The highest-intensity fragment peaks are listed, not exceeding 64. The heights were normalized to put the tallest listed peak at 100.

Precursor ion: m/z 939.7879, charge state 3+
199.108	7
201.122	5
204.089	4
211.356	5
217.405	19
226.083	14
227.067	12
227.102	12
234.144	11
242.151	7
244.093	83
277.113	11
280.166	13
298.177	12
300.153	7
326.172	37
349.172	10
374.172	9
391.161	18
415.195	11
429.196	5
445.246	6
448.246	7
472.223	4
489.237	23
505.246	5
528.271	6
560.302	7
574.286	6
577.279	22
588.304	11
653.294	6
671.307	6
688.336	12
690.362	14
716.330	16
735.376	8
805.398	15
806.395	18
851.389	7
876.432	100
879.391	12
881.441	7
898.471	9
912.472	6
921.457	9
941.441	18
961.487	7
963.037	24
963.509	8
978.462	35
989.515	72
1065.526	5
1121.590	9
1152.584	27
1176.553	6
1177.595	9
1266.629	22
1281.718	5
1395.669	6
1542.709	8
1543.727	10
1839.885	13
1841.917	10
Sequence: DQFPEVYVPTVFENYIADIEVDSK, almost certain
Modifications: none
Elemental formula: C130H189N27O43
Theoretical neutral mass: 2816.3433 Da
Bond coverage: 18 of 23
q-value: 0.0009
Fragment annotation:
| m/z | ion |
|---|---|
| 199.11 | PT internal |
| 201.12 | TV internal |
| 226.08 | b2-18 |
| 227.07 | b2-17 |
| 227.10 | PE internal |
| 234.14 | y2 |
| 244.09 | b2 |
| 280.17 | VPT-18 internal |
| 298.18 | VPT internal |
| 300.15 | IAD internal |
| 326.17 | PEV internal |
| 349.17 | y3 |
| 374.17 | FPE internal |
| 391.16 | b3 |
| 429.20 | ADIE internal |
| 445.25 | PTVF internal |
| 448.25 | y4 |
| 489.24 | PEVY internal |
| 574.29 | PTVFE internal |
| 577.28 | y5 |
| 588.30 | PEVYV internal |
| 688.34 | a6 |
| 690.36 | y6 |
| 716.33 | b6 |
| 805.40 | y7 |
| 851.39 | a7 |
| 876.43 | y8 |
| 879.39 | b7 |
| 961.49 | y17-17^2+ |
| 978.46 | b8 |
| 989.52 | y9 |
| 1152.58 | y10 |
| 1176.55 | b10 |
| 1266.63 | y11 |
| 1395.67 | y12 |
| 1542.71 | y13 |
| 1839.89 | y16 |

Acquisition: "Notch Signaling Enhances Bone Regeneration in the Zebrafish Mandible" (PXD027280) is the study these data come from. The origin of the sample is Danio rerio. Sample details: material: regenerating mandible tissue. The digest was prepared with trypsin. Recorded on Q Exactive HF. Note that fragments of known charge are reported as if singly charged.